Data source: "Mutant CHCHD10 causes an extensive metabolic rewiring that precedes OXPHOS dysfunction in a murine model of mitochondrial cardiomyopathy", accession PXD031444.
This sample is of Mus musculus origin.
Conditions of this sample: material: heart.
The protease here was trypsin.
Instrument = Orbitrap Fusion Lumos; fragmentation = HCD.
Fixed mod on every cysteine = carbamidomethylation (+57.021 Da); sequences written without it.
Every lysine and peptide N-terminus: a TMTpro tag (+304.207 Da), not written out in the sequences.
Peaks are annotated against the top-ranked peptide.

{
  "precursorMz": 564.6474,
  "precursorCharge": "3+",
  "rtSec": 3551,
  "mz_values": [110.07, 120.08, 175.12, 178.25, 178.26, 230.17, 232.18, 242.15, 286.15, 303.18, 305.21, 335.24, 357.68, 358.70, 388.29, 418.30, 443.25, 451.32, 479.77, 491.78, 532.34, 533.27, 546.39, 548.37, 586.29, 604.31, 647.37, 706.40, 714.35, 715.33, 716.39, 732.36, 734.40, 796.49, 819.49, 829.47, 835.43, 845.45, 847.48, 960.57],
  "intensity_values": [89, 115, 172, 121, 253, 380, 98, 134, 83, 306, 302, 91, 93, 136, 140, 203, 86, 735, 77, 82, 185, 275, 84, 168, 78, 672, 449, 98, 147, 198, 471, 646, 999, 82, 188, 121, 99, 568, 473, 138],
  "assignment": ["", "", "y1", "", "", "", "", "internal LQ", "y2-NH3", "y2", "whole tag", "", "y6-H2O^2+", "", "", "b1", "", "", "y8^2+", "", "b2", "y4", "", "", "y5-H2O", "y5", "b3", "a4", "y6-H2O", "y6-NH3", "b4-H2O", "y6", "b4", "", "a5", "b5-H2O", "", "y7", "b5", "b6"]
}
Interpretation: LNDSILQATEQR
Probability: 99%
Mods: only the fixed ones
Formula: C65[13C]7H123N19[15N]2O25
Calculated monoisotopic mass: 1690.9175 Da
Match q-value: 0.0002
From protein: Desmoplakin (Dsp, E9Q557)
Neutral mass: 1690.920 Da
Order not fixed by the main ion series: T9-E10